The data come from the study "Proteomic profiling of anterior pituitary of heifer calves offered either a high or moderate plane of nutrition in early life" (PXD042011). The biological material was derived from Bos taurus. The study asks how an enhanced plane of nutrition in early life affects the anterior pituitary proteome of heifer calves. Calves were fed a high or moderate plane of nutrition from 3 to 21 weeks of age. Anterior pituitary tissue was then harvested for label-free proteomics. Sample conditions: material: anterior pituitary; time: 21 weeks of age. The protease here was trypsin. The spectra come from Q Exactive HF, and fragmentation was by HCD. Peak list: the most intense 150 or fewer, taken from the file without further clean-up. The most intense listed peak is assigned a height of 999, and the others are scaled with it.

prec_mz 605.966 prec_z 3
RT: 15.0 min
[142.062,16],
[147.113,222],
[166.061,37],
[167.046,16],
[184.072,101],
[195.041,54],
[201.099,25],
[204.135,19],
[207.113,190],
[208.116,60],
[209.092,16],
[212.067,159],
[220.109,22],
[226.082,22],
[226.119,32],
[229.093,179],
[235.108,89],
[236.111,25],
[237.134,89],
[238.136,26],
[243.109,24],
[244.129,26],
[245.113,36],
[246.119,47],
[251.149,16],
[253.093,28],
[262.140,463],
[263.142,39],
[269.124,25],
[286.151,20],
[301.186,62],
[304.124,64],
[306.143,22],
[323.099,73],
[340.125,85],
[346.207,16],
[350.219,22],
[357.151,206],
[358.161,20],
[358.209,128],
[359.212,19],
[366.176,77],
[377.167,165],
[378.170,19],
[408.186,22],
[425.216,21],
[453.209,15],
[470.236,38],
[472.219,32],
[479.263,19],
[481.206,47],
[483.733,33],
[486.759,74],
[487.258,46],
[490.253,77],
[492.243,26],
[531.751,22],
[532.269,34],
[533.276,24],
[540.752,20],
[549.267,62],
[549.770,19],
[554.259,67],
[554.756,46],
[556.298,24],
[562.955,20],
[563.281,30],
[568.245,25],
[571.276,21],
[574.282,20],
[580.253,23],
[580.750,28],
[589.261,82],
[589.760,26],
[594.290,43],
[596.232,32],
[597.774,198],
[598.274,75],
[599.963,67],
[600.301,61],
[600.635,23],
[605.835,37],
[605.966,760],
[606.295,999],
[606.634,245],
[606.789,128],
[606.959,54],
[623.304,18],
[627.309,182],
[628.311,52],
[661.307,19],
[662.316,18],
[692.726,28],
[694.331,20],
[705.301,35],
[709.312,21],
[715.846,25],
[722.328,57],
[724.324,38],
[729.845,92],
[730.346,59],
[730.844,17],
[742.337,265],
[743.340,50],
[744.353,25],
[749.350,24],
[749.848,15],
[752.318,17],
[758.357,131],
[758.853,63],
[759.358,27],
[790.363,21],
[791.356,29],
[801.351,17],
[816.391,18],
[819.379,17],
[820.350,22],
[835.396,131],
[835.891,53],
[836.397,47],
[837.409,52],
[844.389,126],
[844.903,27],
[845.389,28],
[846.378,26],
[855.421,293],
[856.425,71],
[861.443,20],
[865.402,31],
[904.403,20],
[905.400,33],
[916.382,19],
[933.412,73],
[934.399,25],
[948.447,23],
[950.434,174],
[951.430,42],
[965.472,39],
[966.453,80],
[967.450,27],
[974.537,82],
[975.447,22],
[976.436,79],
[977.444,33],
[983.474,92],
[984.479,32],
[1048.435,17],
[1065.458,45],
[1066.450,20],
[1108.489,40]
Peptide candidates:
1) ERGEVGSEERLSEGPGK (confident)
PTMs: none | Theoretical neutral mass: 1814.8759 Da | Backbone bonds with an ion: 11 of 16 | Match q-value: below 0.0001 | Protein's organism: Bos taurus | Precursor neutral mass: 1814.876 Da
Fragment assignments:
147.11 y1
204.14 y2
244.13 y5++
269.12 b2-NH3
286.15 b2
301.19 y3
306.14 b6-NH3++
358.21 y4
359.21 y4 M+1
472.22 b4
486.76 y9++
487.26 y9++ M+1
554.26 b5-NH3
562.96 y16+++
571.28 b5
574.28 y6
599.96 precursor-H2O+++
600.30 precursor-H2O+++ M+1
600.64 precursor-H2O+++ M+2
605.97 precursor+++
623.30 y12++
729.85 b13++
730.35 b13++ M+1
730.84 b13++ M+2
749.35 b14-H2O++
749.85 b14-H2O++ M+1
758.36 b14++
758.85 b14++ M+1
759.36 b14++ M+2
816.39 a8
835.40 b16++
835.89 b16++ M+1
836.40 b16++ M+2
844.39 b8
845.39 b8 M+1
Likely interfering peptide: NNQIDHIDDK/2 at m/z 606.29, with b2 229.09, y2 262.14, b3 357.15, y3 377.17, b4 470.24, y4 490.25, y5 627.31, y6 742.34, y7 855.42, b8 950.43, y8 983.47, b9 1065.46